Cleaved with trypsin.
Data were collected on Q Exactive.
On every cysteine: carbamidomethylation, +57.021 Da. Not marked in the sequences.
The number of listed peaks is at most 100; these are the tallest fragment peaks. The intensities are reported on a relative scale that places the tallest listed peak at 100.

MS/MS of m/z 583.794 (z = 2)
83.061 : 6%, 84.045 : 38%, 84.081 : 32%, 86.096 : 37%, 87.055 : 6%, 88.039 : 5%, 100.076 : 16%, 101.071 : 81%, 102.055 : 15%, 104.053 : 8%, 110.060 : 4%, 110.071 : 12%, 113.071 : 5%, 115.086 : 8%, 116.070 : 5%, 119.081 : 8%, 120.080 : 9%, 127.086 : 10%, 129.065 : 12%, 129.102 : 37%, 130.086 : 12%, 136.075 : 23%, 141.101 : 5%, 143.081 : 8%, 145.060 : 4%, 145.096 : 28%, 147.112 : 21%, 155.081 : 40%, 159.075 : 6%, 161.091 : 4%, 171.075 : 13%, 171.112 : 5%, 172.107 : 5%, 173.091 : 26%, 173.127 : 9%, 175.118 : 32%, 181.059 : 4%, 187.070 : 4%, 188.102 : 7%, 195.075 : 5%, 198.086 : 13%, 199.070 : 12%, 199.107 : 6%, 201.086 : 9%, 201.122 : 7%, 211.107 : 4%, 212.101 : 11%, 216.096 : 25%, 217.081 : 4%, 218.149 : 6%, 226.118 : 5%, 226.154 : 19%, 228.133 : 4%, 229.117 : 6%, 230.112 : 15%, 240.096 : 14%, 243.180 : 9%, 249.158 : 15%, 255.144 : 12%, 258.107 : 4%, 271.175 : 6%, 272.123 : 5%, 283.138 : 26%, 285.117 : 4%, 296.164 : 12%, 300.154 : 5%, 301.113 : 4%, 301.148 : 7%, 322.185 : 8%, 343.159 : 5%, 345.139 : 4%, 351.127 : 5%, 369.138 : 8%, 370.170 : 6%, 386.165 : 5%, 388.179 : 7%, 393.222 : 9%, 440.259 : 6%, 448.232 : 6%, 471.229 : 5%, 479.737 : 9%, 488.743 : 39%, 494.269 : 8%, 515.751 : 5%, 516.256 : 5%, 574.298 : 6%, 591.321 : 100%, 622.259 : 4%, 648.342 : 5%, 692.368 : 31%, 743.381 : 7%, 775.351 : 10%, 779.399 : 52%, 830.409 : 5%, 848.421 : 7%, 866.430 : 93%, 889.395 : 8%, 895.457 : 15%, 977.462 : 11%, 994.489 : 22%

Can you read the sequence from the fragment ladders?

The precursor is at m/z 583.794, its charge is 2+, and its neutral mass is 1165.573 Da.

We read the y series from the C-terminus, starting from water plus a proton (19.018):
y1 175.118: +156.100 = R
y2 322.185: +147.067 = F
y3 393.222: +71.037 = A
y4 494.269: +101.047 = T
y5 591.321: +97.052 = P
y6 692.368: +101.047 = T
y7 779.399: +87.031 = S
y8 866.430: +87.031 = S
y9 994.489: +128.059 = Q
The gap from the last y ion to the whole peptide (MH+) is 172.09, which corresponds to possibly A + T

b ladder from the N-terminus, baseline proton = 1.007:
b2 173.091: +172.084 = possibly A + T
b3 301.148: +128.057 = Q
b4 388.179: +87.031 = S

Together the steps give <172.084>QSSTPTAFR, with each open stretch written as its mass.

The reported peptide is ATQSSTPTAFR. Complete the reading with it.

- AT: calculated 172.085, observed 172.084
Peptide mass: 1165.573 Da (calculated).

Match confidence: almost certain, 99%
Peaks accounted for:
| m/z | ion |
|---|---|
| 84.045 | Q-17 immonium |
| 101.071 | Q immonium |
| 120.080 | F immonium |
| 145.096 | a(2) |
| 155.081 | b(2)-18 |
| 171.112 | int(TP-28) |
| 173.091 | b(2) |
| 175.118 | y(1) |
| 188.102 | int(QS-28) |
| 198.086 | int(QS-18) |
| 199.107 | int(TP) |
| 212.101 | int(TQ-18) |
| 216.096 | int(QS) |
| 230.112 | int(TQ) |
| 283.138 | b(3)-18 |
| 296.164 | y(5)^2 |
| 300.154 | int(TPT) |
| 301.148 | b(3) |
| 322.185 | y(2) |
| 370.170 | b(4)-18 |
| 388.179 | b(4) |
| 393.222 | y(3) |
| 488.743 | y(9)-18^2 |
| 494.269 | y(4) |
| 574.298 | y(5)-17 |
| 591.321 | y(5) |
| 692.368 | y(6) |
| 779.399 | y(7) |
| 848.421 | y(8)-18 |
| 866.430 | y(8) |
| 977.462 | y(9)-17 |
| 994.489 | y(9) |